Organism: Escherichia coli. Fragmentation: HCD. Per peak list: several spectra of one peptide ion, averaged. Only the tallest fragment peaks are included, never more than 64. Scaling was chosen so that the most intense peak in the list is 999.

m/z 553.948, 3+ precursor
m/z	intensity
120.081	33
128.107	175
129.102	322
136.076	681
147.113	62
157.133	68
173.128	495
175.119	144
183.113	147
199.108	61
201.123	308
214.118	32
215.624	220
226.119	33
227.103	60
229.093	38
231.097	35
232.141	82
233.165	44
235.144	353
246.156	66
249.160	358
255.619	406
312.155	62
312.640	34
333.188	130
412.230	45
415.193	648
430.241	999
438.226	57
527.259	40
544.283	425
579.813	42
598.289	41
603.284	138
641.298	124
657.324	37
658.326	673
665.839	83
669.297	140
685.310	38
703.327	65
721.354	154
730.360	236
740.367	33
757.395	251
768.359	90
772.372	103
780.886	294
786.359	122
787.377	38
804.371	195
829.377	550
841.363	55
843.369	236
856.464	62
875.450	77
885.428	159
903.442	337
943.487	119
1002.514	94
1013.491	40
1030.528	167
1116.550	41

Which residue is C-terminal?
Arginine [R].

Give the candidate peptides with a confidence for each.
VTEGDKSSVVNNPTGR
How sure: almost certain

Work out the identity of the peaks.
175.119 y1, 232.141 y2, 333.188 y3, 430.241 y4, 215.624 y4++, 544.283 y5, 658.326 y6, 757.395 y7, 856.464 y8, 943.487 y9, 1030.528 y10, 579.813 y11++, 665.839 y13++, 730.360 y14++, 780.886 y15++, 201.123 b2, 804.371 b8, 903.442 b9, 1002.514 b10, 1116.550 b11, 412.230 y4-H2O, 527.259 y5-NH3, 641.298 y6-NH3, 740.367 y7-NH3, 1013.491 y10-NH3, 657.324 y13-NH3++, 721.354 y14-H2O++, 772.372 y15-NH3++, 183.113 b2-H2O, 312.155 b3-H2O, 786.359 b8-H2O, 885.428 b9-H2O, 173.128 a2, 875.450 a9, 199.108 internal PT, 214.118 internal VN, 229.093 internal NN, 231.097 internal TE

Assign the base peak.
It is y4 at m/z 430.241: the last 4 residues (PTGR), charge 1+.

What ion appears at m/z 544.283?
The ion y5 gives the peak at m/z 544.283; it corresponds to the last 5 residues (NPTGR), charge 1+.

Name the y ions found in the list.
y1, y2, y3, y4, y5, y6, y7, y8, y9, y10, y11, y13, y14 and y15.

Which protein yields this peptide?
Stationary-phase-induced ribosome-associated protein (sra, P68191), residues 24 to 39.